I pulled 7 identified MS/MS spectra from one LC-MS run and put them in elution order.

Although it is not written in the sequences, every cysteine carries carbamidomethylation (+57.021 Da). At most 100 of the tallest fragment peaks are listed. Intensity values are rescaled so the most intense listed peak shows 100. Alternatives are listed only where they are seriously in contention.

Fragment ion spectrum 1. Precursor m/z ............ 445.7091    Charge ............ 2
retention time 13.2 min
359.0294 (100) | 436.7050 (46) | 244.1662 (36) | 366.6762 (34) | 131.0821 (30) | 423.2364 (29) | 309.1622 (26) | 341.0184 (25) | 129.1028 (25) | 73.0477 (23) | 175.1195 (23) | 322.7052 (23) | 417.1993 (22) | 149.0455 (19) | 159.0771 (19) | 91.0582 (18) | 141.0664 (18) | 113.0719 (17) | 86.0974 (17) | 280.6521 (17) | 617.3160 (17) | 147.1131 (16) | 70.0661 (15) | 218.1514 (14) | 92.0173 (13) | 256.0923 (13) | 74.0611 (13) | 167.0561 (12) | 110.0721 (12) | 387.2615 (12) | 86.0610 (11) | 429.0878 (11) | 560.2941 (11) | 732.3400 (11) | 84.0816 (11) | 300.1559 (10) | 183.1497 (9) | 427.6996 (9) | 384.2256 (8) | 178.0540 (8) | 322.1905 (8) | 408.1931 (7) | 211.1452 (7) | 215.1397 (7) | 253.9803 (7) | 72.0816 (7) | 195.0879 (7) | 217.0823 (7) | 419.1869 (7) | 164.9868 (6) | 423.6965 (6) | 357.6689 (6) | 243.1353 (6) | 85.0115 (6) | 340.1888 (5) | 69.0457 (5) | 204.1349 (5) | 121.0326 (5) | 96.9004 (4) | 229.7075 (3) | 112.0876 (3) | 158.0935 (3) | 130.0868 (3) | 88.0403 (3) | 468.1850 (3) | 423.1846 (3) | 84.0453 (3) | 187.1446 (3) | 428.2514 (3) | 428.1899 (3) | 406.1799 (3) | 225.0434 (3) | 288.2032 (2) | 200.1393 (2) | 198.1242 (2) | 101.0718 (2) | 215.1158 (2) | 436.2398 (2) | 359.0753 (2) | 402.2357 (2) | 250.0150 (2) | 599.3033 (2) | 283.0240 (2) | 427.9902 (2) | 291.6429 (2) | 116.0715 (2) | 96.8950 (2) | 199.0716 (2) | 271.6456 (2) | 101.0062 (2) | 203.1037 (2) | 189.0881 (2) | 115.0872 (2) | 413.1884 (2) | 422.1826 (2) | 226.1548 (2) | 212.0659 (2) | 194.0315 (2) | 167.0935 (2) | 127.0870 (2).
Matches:
- GTDGHTFR - 0.99
Calculated mass: 889.4042 Da
Taxon: Mus musculus
Measured neutral mass: 889.404 Da
Annotation:
y1	175.1195
y2	322.1905
y3	423.2364
y4	560.2941
y4²⁺	280.6521
y5	617.3160
y5²⁺	309.1622
y6	732.3400
y6²⁺	366.6762
y7²⁺	417.1993
b2	159.0771
b5	468.1850
y1-NH3	158.0935
y4-H2O²⁺	271.6456
y5-H2O	599.3033
y5-H2O²⁺	300.1559
y6-H2O²⁺	357.6689
y7-H2O²⁺	408.1931
b2-H2O	141.0664
b3-H2O	256.0923
a2	131.0821
prec-H2O²⁺	436.7050
immonium T	74.0611
immonium D	88.0403
immonium H	110.0721
immonium R-NH3	112.0876

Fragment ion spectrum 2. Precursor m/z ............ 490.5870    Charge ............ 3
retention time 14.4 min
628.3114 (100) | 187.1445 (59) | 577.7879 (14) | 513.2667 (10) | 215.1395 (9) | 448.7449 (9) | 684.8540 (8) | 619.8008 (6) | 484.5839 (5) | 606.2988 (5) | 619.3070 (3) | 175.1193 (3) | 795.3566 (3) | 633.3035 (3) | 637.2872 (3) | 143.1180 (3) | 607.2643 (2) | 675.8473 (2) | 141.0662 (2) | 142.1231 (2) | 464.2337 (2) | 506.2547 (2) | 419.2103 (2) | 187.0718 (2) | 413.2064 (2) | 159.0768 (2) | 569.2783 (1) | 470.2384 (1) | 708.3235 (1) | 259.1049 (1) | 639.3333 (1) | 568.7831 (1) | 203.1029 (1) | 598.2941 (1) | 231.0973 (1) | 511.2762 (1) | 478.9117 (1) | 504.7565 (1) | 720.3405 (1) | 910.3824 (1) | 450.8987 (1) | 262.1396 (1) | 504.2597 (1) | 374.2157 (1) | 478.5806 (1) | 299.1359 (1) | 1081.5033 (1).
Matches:
- TLTEETRQHQAR - 0.99
Calculated mass: 1468.7383 Da
Taxon: Mus musculus
Measured neutral mass: 1468.739 Da
Annotation:
y1	175.1193
y3	374.2157
y4	511.2762
y5	639.3333
y7²⁺	448.7449
y8²⁺	513.2667
y9²⁺	577.7879
y10²⁺	628.3114
y10³⁺	419.2103
y11²⁺	684.8540
b2	215.1395
y8-H2O²⁺	504.2597
y8-NH3²⁺	504.7565
y9-H2O²⁺	568.7831
y9-NH3²⁺	569.2783
y10-H2O²⁺	619.3070
y10-NH3²⁺	619.8008
y11-H2O²⁺	675.8473
a2	187.1445
prec-H2O³⁺	484.5839
int TE-CO	203.1029
int TE	231.0973

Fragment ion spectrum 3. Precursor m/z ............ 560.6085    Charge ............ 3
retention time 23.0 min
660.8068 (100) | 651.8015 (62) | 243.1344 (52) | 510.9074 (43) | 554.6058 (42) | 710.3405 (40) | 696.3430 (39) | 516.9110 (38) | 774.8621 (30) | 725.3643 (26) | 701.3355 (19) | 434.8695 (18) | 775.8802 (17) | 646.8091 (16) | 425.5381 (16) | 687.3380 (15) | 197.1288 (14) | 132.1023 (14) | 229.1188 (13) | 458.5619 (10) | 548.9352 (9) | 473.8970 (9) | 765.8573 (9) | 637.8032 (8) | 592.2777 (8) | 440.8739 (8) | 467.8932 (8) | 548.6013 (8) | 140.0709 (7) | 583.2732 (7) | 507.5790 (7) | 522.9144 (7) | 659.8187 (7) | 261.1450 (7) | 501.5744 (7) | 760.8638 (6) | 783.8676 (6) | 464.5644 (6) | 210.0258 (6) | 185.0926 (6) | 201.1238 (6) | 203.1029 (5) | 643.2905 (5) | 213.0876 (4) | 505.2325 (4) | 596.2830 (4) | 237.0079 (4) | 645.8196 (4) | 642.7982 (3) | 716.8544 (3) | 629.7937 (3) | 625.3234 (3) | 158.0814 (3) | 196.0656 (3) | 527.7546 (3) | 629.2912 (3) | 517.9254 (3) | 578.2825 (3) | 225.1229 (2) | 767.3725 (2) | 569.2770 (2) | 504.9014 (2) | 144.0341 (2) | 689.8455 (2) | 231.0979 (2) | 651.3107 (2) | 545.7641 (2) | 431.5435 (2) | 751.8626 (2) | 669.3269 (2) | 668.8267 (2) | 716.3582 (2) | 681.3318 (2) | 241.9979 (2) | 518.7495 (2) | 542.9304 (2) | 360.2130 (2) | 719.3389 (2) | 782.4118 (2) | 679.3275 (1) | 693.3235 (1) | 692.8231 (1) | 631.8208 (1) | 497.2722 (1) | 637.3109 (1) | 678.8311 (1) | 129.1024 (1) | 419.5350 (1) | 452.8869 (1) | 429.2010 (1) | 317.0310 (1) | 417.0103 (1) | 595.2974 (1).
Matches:
- ETAERSSHREHVEL - 0.99
Calculated mass: 1678.8023 Da
Taxon: Mus musculus
Measured neutral mass: 1678.804 Da
Annotation:
y1	132.1023
y2	261.1450
y3	360.2130
y4	497.2722
y6	782.4118
y10²⁺	625.3234
y11²⁺	689.8455
y12²⁺	725.3643
b2	231.0979
b9²⁺	527.7546
b10²⁺	592.2777
b11²⁺	660.8068
b12²⁺	710.3405
b13²⁺	774.8621
y2-H2O	243.1344
y11-NH3²⁺	681.3318
y12-H2O²⁺	716.3582
y12-NH3²⁺	716.8544
y13-NH3²⁺	767.3725
b2-H2O	213.0876
b9-H2O²⁺	518.7495
b10-H2O²⁺	583.2732
b11-H2O²⁺	651.8015
b12-H2O²⁺	701.3355
b13-H2O²⁺	765.8573
a2	203.1029
prec-H2O³⁺	554.6058
int VE-CO	201.1238
int VE	229.1188

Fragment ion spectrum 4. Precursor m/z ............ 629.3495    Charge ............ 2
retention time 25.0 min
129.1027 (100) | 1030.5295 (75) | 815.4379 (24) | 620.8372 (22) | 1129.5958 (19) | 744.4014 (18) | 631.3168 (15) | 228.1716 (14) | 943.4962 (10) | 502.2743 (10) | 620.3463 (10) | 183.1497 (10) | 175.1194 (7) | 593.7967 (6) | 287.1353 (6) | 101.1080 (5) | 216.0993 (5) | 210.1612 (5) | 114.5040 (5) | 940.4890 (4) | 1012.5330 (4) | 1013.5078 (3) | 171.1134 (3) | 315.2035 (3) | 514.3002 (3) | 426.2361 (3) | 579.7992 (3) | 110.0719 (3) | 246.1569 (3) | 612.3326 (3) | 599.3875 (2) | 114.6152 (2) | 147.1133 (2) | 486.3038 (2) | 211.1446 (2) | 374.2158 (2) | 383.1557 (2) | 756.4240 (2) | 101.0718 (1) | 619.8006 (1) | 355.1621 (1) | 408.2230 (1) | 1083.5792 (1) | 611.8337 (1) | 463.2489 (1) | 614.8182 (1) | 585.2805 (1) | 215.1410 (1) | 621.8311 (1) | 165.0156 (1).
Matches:
- KVSQALEQQAR - 0.99
Calculated mass: 1256.6837 Da
Taxon: Mus musculus
Measured neutral mass: 1256.684 Da
Annotation:
y1	175.1194
y2	246.1569
y3	374.2158
y4	502.2743
y5	631.3168
y6	744.4014
y7	815.4379
y7²⁺	408.2230
y8	943.4962
y9	1030.5295
y10	1129.5958
b2	228.1716
b3	315.2035
b5	514.3002
b7	756.4240
b10	1083.5792
y8-H2O²⁺	463.2489
y9-NH3	1013.5078
b2-H2O	210.1612
b2-NH3	211.1446
b4-NH3	426.2361
a1	101.1080
a5	486.3038
prec-H2O²⁺	620.3463
prec-NH3²⁺	620.8372
int SQ	216.0993
int SQA	287.1353
immonium Q	101.0718

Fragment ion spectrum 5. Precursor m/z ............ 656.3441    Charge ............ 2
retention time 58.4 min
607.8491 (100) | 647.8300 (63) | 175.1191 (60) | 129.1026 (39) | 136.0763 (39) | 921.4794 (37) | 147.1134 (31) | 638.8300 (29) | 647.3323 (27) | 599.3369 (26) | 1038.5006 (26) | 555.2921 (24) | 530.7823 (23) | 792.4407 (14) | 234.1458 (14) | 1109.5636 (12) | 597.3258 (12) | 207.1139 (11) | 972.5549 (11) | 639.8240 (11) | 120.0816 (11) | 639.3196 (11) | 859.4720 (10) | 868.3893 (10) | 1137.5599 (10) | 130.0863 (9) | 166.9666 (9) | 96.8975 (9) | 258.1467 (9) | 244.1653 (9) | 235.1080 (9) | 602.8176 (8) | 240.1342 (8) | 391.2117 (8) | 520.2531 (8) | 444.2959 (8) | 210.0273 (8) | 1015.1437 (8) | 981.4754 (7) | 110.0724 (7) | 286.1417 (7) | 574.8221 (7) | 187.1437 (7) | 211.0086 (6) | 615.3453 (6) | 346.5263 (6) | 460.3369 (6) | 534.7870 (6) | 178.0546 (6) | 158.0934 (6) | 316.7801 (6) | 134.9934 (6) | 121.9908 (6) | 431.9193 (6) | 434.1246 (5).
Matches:
- YAREAYNLGVR - 0.99
Calculated mass: 1310.6731 Da
Taxon: Mus musculus
Measured neutral mass: 1310.674 Da
Annotation:
y1	175.1191
y4	444.2959
y7	792.4407
y8	921.4794
y10²⁺	574.8221
b2	235.1080
b3	391.2117
b4	520.2531
b7	868.3893
b8	981.4754
b9	1038.5006
b10	1137.5599
y1-NH3	158.0934
y9-NH3²⁺	530.7823
a2	207.1139
prec-H2O²⁺	647.3323
prec-NH3²⁺	647.8300
immonium Y	136.0763

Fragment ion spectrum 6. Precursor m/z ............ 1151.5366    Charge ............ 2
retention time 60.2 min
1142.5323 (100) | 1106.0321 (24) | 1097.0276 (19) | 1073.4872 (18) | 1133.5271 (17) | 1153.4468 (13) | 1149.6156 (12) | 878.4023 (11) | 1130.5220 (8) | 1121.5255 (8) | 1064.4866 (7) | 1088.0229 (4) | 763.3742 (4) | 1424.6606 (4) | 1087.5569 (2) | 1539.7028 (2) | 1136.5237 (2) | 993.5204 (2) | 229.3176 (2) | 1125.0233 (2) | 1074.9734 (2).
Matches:
- YNISREDCDRYALQSQQR - 0.90
Calculated mass: 2301.0556 Da
Taxon: Mus musculus
Measured neutral mass: 2301.059 Da
Annotation:
y8	993.5204
y9	1149.6156
y11	1424.6606
y12	1539.7028
b6	763.3742
b7	878.4023
b9	1153.4468
b17²⁺	1064.4866
prec-H2O²⁺	1142.5323

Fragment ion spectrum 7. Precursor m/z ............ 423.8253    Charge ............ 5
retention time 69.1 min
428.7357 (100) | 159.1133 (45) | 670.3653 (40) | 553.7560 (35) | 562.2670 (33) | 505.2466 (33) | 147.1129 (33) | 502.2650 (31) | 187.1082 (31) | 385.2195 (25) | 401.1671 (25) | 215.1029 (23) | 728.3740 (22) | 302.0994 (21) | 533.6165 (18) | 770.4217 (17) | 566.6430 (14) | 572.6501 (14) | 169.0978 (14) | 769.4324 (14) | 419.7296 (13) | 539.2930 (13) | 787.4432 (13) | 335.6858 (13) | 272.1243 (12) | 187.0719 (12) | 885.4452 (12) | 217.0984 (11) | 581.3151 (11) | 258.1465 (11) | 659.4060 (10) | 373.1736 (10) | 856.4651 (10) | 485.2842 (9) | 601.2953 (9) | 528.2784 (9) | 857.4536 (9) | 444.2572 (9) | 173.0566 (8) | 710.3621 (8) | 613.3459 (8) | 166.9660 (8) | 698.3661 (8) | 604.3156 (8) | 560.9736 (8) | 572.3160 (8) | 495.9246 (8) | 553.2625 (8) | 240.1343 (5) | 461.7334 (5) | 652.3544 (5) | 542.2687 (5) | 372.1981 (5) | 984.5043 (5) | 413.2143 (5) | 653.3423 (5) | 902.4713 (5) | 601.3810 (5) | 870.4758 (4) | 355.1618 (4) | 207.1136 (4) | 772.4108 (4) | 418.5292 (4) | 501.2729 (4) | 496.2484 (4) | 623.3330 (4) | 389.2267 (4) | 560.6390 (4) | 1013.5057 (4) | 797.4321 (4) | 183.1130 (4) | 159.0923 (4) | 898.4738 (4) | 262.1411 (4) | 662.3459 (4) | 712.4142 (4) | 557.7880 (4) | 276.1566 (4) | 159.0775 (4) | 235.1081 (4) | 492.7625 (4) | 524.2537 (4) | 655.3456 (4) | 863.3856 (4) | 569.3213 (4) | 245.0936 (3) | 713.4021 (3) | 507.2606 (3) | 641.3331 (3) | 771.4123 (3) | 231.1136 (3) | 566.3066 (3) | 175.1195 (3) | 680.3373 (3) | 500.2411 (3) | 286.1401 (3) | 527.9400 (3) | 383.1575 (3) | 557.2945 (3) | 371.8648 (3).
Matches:
- VDGEVLRTNQFSVTRHEK - 0.99
Calculated mass: 2114.0869 Da
Taxon: Mus musculus
Measured neutral mass: 2114.090 Da
Annotation:
y1	147.1129
y2	276.1566
y3	413.2143
y3²⁺	207.1136
y4	569.3213
y5	670.3653
y5²⁺	335.6858
y7	856.4651
y7²⁺	428.7357
y8²⁺	502.2650
y9²⁺	566.3066
y13³⁺	539.2930
y14³⁺	572.3160
b2	215.1029
b3	272.1243
b4	401.1671
b5	500.2411
b7	769.4324
b7²⁺	385.2195
b8	870.4758
b9	984.5043
b9²⁺	492.7625
y2-H2O	258.1465
y5-H2O	652.3544
y5-NH3	653.3423
y7-H2O²⁺	419.7296
y9-H2O²⁺	557.2945
y9-NH3²⁺	557.7880
b4-H2O	383.1575
a2	187.1082
a4	373.1736
int GE-CO	159.0775
int DG	173.0566
int GE	187.0719
int FS-H2O	217.0984
int FS	235.1081
int GEV	286.1401
int DGE	302.0994
int RTN	372.1981
int SVTR	444.2572
int LRTN	485.2842
y14³⁺ M+1	572.6501

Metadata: The sample comes from Mus musculus. Sample details: material: primary hepatocytes; genotype: liver-specific Cluh knockout. The protease used was trypsin. Instrument used: Q Exactive. Fragmentation used: HCD.